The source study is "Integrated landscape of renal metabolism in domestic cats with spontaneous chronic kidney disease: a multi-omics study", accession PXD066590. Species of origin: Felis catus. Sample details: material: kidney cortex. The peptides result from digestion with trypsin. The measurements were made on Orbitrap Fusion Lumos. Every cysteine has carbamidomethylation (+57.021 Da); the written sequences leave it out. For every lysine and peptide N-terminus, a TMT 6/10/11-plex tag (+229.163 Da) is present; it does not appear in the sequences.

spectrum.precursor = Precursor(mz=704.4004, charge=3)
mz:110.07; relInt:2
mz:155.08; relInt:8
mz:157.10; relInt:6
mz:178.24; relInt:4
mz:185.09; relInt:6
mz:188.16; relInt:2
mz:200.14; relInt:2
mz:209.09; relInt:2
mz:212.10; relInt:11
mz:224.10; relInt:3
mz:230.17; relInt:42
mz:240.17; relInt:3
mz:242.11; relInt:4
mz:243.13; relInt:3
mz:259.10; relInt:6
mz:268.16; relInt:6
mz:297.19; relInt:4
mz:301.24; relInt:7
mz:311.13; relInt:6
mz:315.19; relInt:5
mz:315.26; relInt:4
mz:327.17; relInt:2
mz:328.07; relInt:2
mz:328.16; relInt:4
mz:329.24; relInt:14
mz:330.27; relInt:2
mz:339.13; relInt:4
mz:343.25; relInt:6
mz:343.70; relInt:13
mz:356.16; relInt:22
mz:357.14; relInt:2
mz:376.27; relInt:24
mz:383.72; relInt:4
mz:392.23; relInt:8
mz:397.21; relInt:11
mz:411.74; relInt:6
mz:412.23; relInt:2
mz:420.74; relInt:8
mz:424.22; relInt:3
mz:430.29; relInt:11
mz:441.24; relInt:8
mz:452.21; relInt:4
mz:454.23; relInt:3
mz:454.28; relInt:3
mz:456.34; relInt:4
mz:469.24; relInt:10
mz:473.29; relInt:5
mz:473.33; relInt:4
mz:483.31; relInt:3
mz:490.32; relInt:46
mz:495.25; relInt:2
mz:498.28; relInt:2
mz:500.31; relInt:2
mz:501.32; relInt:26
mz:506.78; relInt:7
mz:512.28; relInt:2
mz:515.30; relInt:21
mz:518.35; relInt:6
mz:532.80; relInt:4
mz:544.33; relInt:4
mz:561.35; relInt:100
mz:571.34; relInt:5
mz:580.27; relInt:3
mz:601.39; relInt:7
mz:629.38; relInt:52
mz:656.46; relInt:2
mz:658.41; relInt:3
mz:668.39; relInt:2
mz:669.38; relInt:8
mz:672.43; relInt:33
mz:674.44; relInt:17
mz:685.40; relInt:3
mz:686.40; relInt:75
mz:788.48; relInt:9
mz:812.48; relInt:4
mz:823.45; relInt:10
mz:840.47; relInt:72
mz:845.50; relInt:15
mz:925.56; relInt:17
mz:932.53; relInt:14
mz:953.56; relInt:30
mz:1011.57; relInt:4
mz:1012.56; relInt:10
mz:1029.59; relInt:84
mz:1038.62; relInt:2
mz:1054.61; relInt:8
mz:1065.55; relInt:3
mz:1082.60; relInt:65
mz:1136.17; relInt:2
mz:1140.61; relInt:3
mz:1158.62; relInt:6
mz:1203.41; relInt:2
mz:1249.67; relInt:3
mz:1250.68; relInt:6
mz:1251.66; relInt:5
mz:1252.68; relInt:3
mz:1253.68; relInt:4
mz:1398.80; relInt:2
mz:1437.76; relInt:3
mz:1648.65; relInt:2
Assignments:
155.08: int(GP)
157.10: int(PS-CO)
185.09: int(PS)
212.10: int(GPG)
224.10: int(PSG-H2O)
230.17: whole tag
242.11: int(PSG)
243.13: int(LE)
259.10: int(SGN)
268.16: int(PGL)
301.24: a1
329.24: b1
356.16: int(PSGN)
376.27: y1
397.21: int(PGLE)
430.29: b2
469.24: int(PSGNI)
473.29: y2-NH3
473.33: a3
483.31: b3-H2O
490.32: y2
501.32: b3
506.78: y8-NH3 2+
515.30: y8 2+
544.33: y3-NH3
561.35: y3
601.39: a4
629.38: b4
658.41: a5
668.39: b5-H2O
669.38: b5-NH3
674.44: y4
686.40: b5
788.48: y5
812.48: a7
823.45: b7-NH3
840.47: b7
845.50: y6
925.56: a8
932.53: y7
953.56: b8
1011.57: y8-H2O
1012.56: y8-NH3
1029.59: y8
1054.61: a9
1082.60: b9
1140.61: y9-H2O
1158.62: y9
1249.67: b11-NH3
1437.76: b13
Potential peptides:
#1 VTAQGPGLEPSGNIANK (99%)
Calculated monoisotopic mass: 2110.1788 Da | Precursor mass error: +0.3 ppm | Bonds covered: 15 of 16 | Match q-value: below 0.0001 | Protein: Calponin-homology (CH) domain-containing protein (FLNA, A0ABI7VSR4) | Protein positions: 384-400 | Neutral mass: 2110.179 Da | Order not shown by the fragments: P6-G7